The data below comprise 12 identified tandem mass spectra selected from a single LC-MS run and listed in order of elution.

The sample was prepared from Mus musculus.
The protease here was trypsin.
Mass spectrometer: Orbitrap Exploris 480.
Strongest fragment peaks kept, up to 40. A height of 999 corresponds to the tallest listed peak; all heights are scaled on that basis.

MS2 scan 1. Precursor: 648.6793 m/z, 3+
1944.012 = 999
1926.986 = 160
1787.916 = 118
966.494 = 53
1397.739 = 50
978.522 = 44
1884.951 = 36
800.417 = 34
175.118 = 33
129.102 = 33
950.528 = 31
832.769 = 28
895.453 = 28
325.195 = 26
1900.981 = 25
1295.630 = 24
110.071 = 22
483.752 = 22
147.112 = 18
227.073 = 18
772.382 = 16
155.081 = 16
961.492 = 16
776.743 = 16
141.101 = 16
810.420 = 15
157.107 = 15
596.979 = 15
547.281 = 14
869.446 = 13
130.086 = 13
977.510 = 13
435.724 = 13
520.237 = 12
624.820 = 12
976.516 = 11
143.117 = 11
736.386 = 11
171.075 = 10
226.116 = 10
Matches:
1) RPAPARPTMPPPQPSSTR, probability 0.90
Identified fragments:
157.107,y1-H2O
175.118,y1
325.195,b3
483.752,y9++
547.281,y5
772.382,y7
810.420,y15++
869.446,y8
950.528,a9
961.492,b9-NH3
966.494,y9
978.522,b9
1295.630,y12
1397.739,b13
1787.916,y17
1944.012,precursor

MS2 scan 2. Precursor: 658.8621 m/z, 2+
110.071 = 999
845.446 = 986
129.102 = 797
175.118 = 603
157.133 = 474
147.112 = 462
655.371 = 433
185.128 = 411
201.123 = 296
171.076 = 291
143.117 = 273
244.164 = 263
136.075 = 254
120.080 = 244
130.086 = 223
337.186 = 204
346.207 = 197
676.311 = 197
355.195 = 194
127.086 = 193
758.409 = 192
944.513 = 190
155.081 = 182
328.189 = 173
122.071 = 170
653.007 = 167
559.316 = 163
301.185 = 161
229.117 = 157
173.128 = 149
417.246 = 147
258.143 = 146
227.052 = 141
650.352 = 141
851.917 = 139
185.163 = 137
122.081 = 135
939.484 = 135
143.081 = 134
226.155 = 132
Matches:
1) ALSTVSAQAAAAQK, probability 0.99
Identified fragments:
129.102,y1-H2O
130.086,y1-NH3
147.112,y1
157.133,a2
185.128,b2
244.164,a3
258.143,y2-NH3
346.207,y3
355.195,b4-H2O
417.246,y4
559.316,b6
650.352,precursor-NH3++
758.409,b8
845.446,y9
944.513,y10

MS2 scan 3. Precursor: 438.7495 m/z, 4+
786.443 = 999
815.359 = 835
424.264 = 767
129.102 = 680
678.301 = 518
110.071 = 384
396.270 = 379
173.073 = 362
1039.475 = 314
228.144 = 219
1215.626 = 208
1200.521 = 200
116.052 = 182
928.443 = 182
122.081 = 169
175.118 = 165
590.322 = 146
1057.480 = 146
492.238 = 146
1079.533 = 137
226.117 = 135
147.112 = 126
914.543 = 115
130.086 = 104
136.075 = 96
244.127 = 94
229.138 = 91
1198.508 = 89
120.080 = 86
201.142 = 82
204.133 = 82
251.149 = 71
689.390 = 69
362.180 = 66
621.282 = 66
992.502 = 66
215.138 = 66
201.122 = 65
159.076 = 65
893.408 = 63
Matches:
1) RAPVIDADKPVSSQLR, probability 0.99
Identified fragments:
175.118,y1
228.144,b2
396.270,a4
424.264,b4
590.322,y5
689.390,y6
786.443,y7
914.543,y8
1215.626,y11

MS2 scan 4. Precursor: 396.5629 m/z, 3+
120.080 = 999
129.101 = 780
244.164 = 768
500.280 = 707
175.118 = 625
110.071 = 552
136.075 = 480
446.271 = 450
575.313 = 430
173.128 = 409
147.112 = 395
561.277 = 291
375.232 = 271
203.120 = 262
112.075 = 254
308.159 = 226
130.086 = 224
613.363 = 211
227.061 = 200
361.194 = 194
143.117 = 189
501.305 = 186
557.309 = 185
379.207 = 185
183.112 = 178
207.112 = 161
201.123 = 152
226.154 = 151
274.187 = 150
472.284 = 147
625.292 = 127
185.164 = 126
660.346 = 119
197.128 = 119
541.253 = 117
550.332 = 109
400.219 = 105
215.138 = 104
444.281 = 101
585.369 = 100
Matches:
1) RLTELEATVR, probability 0.99
Identified fragments:
175.118,y1
274.187,y2
375.232,y3
400.219,y7-H2O++
446.271,y4
472.284,a4
500.280,b4
557.309,y5-H2O
575.313,y5
585.369,a5
613.363,b5

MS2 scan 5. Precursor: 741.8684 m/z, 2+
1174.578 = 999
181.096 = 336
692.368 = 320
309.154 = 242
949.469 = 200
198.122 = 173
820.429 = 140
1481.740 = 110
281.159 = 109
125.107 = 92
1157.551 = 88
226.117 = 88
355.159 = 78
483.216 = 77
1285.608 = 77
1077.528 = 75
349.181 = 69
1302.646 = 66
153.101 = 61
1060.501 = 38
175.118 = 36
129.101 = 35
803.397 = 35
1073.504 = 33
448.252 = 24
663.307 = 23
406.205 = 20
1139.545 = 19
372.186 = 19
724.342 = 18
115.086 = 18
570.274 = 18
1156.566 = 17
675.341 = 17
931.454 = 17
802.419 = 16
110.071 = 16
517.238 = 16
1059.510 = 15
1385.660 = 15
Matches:
1) [+42.0106]-SRQSSITFQSGSR, probability 0.90
Identified fragments:
175.118,y1
406.205,y4
517.238,y5-NH3
931.454,b8-H2O
949.469,b8
1059.510,b9-H2O
1060.501,b9-NH3
1077.528,b9

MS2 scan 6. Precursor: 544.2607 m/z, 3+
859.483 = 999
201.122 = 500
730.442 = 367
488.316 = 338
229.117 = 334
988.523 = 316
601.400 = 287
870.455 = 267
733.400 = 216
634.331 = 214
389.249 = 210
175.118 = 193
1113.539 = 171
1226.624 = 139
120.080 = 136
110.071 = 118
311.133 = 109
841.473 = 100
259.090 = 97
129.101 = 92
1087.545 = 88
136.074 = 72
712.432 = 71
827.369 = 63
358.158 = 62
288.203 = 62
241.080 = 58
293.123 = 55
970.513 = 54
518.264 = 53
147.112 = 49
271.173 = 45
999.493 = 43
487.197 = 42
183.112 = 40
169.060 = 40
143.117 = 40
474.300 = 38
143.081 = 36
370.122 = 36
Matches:
1) EGSMLNEHVC[+57.0215]SVIR, probability 0.99
Identified fragments:
110.071,Imm-H
169.060,b2-H2O
175.118,y1
271.173,y2-NH3
288.203,y2
474.300,y4
634.331,y5
733.400,y6
870.455,y7
999.493,y8
1113.539,y9
1226.624,y10
Looks chimeric with: VEEEIVTLR (2+, m/z 544.30): b2 229.117, b3 358.158, y3 389.249, y4 488.316, y5 601.400, y6 730.442, y7 859.483, y8 988.523

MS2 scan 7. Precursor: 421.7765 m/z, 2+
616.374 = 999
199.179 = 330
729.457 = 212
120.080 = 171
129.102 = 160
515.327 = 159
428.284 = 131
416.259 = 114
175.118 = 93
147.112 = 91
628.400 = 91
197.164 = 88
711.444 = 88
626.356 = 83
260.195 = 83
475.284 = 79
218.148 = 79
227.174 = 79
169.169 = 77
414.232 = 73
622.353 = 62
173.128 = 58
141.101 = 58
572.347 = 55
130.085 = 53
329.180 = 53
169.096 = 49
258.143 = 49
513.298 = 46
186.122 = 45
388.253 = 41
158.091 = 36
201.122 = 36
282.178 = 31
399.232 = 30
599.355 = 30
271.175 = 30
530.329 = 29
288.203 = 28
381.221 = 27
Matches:
1) LLTVQLR, probability 0.99
Identified fragments:
158.091,y1-NH3
173.128,internal-TV-CO
175.118,y1
199.179,a2
201.122,internal-TV
227.174,b2
271.175,y2-NH3
288.203,y2
329.180,internal-TVQ
399.232,y3-NH3
416.259,y3
515.327,y4
616.374,y5
711.444,y6-H2O
729.457,y6

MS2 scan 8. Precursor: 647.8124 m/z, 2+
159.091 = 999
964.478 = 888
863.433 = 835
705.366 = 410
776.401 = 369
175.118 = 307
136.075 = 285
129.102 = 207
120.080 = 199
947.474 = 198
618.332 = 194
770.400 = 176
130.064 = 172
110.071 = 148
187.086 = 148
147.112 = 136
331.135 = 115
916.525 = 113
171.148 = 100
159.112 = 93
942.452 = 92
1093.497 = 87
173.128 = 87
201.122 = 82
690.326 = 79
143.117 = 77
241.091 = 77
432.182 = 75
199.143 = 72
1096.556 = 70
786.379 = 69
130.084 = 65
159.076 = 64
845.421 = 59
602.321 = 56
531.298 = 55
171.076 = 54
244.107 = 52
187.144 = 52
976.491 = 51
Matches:
1) SGWTSASSWAVR, probability 0.99
Identified fragments:
159.076,internal-SA
159.091,Imm-W
175.118,y1
244.107,internal-GW
331.135,b3
432.182,b4
531.298,y4
618.332,y5
705.366,y6
776.401,y7
845.421,y8-H2O
863.433,y8
964.478,y9

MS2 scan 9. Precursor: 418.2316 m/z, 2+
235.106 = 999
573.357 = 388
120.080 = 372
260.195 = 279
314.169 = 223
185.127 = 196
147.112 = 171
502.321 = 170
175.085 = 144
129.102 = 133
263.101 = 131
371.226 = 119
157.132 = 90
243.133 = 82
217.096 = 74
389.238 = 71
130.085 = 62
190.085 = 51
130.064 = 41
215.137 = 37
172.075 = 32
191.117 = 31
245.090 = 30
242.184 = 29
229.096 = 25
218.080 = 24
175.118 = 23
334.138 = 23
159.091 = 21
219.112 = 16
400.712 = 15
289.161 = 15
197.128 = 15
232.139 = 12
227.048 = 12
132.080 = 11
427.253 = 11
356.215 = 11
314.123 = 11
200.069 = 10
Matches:
1) DFALELK, probability 0.99
Identified fragments:
120.080,Imm-F
129.102,y1-H2O
130.085,y1-NH3
147.112,y1
157.132,internal-AL-CO
185.127,internal-AL
191.117,internal-FA-CO
215.137,internal-LE-CO
219.112,internal-FA
235.106,a2
242.184,y2-H2O
243.133,internal-LE
245.090,b2-H2O
260.195,y2
263.101,b2
314.169,internal-ALE
334.138,b3
356.215,internal-LEL
371.226,y3-H2O
389.238,y3
427.253,internal-ALEL
502.321,y4
573.357,y5

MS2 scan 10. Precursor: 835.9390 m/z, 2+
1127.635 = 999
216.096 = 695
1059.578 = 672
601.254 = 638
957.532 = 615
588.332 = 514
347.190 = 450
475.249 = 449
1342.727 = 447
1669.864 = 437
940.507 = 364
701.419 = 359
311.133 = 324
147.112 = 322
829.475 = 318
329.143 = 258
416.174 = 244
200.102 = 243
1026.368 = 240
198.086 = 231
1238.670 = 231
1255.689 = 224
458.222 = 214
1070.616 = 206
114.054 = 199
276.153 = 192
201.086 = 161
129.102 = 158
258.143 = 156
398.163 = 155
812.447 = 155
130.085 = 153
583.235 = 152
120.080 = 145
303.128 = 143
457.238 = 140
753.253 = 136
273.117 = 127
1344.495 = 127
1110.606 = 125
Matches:
1) [+42.0106]-ASQSQGIQQLLQAEK, probability 0.99
Identified fragments:
114.054,b1
129.102,y1-H2O
130.085,y1-NH3
147.112,y1
198.086,internal-SQ-H2O
200.102,internal-QA
201.086,b2
216.096,internal-SQ
258.143,y2-H2O
273.117,internal-SQG
276.153,y2
303.128,internal-SQS
311.133,b3-H2O
329.143,b3
347.190,y3
398.163,b4-H2O
416.174,b4
457.238,y4-H2O
458.222,y4-NH3
475.249,y4
588.332,y5
601.254,b6
701.419,y6
812.447,y7-NH3
829.475,y7
940.507,y8-NH3
957.532,y8
1070.616,y9
1110.606,y10-NH3
1127.635,y10
1238.670,y11-NH3
1255.689,y11
1342.727,y12

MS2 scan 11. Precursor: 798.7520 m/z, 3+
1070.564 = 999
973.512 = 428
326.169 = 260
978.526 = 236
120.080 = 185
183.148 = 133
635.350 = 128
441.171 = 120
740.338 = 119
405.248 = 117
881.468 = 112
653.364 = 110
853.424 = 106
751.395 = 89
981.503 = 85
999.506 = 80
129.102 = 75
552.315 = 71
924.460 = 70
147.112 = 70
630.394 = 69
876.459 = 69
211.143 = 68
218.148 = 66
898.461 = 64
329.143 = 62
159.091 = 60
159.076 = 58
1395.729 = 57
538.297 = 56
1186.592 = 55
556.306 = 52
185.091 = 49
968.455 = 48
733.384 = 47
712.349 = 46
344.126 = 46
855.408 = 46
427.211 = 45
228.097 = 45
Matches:
1) TGSTPPPIFTPLDPPMDWLLAK, probability 0.90
Identified fragments:
120.080,Imm-F
129.102,y1-H2O
147.112,y1
159.076,b2
159.091,Imm-W
183.148,internal-PI-CO
211.143,internal-PI
218.148,y2
228.097,b3-H2O
326.169,internal-PLD
329.143,b4-H2O
344.126,internal-PMD
405.248,internal-PPPI
552.315,internal-PPPIF
556.306,internal-PPIFT
630.394,y5
653.364,internal-PPPIFT
733.384,b8-H2O
740.338,internal-PPMDWL
751.395,b8
876.459,y7
898.461,b9
973.512,y8
981.503,b10-H2O
999.506,b10
1070.564,y9
1395.729,y12

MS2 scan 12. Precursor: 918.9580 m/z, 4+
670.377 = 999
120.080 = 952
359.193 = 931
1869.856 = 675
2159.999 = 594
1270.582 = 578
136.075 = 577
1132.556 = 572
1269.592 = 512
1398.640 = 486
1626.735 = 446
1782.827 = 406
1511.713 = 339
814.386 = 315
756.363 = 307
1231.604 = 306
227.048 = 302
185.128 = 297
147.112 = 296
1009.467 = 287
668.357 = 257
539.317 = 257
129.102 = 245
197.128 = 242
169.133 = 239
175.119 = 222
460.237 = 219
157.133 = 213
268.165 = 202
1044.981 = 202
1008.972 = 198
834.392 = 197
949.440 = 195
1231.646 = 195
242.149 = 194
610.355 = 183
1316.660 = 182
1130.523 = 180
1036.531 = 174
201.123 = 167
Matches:
1) IAPVASALETTFDVVAAFSGVDLEGGTC[+57.0215]SHPLTPDK, probability 0.90
Identified fragments:
120.080,Imm-F
129.102,y1-H2O
147.112,y1
157.133,a2
169.133,internal-PV-CO
185.128,b2
197.128,internal-PV
242.149,internal-VAA
268.165,internal-APV
359.193,y3
460.237,y4
539.317,b6
610.355,b7
670.377,y6
756.363,y14++
1008.972,y19++
1009.467,y19++ iso1
1269.592,y12
1316.660,b13
1398.640,y13
1511.713,y14
1626.735,y15
1782.827,y17
1869.856,y18